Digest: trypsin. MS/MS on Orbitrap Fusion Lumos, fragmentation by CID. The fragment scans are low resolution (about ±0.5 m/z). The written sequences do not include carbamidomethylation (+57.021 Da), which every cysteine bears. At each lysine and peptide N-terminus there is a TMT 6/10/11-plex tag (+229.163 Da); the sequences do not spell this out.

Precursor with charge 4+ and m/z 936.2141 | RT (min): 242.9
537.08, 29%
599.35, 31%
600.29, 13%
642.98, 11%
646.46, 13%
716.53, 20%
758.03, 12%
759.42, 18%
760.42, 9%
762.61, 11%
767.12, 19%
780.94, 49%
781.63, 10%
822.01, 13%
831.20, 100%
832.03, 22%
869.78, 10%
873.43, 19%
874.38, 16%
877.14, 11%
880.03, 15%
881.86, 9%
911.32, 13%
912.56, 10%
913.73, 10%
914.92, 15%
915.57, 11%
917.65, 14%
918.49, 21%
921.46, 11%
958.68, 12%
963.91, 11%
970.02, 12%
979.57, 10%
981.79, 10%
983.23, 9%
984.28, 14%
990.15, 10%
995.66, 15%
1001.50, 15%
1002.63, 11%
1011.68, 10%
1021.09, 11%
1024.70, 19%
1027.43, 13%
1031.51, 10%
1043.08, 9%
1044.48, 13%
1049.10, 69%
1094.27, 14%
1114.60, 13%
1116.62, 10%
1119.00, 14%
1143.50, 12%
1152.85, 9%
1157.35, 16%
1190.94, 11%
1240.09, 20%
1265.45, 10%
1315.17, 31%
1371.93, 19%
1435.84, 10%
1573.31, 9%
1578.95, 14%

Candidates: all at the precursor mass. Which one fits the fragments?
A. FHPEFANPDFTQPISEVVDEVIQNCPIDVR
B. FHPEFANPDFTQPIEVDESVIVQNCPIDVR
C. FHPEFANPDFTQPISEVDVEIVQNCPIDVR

Candidate A: FHPEFANPDFTQPISEVVDEVIQNCPIDVR. b and y ion matches: 15 for A, 12 for B and 13 for C.

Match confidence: almost certain
Fragment matches: b7^2 (537.08), y5 (599.35), y5+i (600.29), b9^2 (642.98), b10^2 (716.53), y6 (759.42), y6+i (760.42), b11^2 (767.12), b12^2 (831.20), y7 (873.43), b6 (958.68), b15^2 (979.57), y8 (1001.50), y8+i (1002.63), b16^2 or a7 (1044.48), y9 (1114.60), b20^2 (1265.45)